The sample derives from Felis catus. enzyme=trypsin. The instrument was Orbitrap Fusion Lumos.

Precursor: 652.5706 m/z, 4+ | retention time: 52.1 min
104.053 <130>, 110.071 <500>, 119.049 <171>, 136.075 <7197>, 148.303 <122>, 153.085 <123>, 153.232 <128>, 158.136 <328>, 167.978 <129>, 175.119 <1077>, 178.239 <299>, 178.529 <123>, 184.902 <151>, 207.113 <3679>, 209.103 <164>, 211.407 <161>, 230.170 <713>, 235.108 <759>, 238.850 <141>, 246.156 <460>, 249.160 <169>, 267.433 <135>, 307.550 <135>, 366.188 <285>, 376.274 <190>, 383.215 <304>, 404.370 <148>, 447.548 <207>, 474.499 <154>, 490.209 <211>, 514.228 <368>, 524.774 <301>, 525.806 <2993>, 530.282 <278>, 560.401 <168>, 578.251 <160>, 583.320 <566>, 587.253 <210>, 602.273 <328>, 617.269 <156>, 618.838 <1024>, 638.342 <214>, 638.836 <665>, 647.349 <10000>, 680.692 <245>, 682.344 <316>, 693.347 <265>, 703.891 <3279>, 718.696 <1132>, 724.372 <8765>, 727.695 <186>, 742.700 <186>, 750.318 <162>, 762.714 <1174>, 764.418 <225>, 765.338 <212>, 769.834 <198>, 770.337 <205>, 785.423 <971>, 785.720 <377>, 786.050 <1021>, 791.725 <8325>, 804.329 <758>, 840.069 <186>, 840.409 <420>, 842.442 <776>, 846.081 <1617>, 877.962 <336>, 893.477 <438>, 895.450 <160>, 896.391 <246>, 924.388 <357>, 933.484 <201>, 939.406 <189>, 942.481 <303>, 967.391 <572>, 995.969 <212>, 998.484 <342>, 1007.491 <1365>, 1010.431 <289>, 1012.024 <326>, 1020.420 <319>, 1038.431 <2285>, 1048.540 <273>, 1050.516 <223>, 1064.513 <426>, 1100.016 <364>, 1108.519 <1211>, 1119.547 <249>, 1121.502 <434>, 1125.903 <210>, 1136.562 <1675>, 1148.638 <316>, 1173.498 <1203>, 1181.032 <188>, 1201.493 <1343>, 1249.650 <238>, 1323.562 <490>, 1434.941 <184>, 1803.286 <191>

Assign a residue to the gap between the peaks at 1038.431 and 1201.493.
The two peaks differ by 163.062; this matches tyrosine (Y), residue mass 163.063.

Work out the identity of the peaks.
{"175.119": "y1 +R", "246.156": "y2 +A", "383.215": "y3 +H", "530.282": "y4 +F", "693.347": "y5 +Y", "525.806": "y6 2+ +K[TMT6plex]", "583.320": "y7 2+ +D", "618.838": "y8 2+ +A", "647.349": "y9 2+ +G", "703.891": "y10 2+ +I", "785.423": "y11 2+ +Y", "842.442": "y12 2+ +N", "877.962": "y13 2+ +A", "942.481": "y14 2+ +E", "680.692": "y15 3+ +R", "724.372": "y16 3+ +M", "762.714": "y17 3+ +D", "791.725": "y18 3+ +S", "846.081": "y19 3+ +Y", "235.108": "b2 +AY", "924.388": "b8", "1038.431": "b9 +N", "1201.493": "b10 +Y", "366.188": "y3-NH3", "638.342": "y9-H2O 2+", "638.836": "y9-NH3 2+", "933.484": "y14-H2O 2+", "1012.024": "y15-NH3 2+", "1020.420": "b9-H2O", "770.337": "b14-H2O 2+", "207.113": "a2", "896.391": "a8", "1010.431": "a9", "1173.498": "a10", "209.103": "internal HA", "490.209": "internal SDMR", "104.053": "M immonium", "110.071": "H immonium", "136.075": "Y immonium", "230.170": "cleaved tag"}

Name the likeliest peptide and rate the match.
- AYSDMREANYIGADK[TMT6plex]YFHAR (confidence 99%)

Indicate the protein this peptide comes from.
Serum amyloid A protein (SAA1, P19707), residues 37 to 56; it is shared, with other genes numbering 2.

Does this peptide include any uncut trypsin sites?
2 left uncut: after R6 and K15.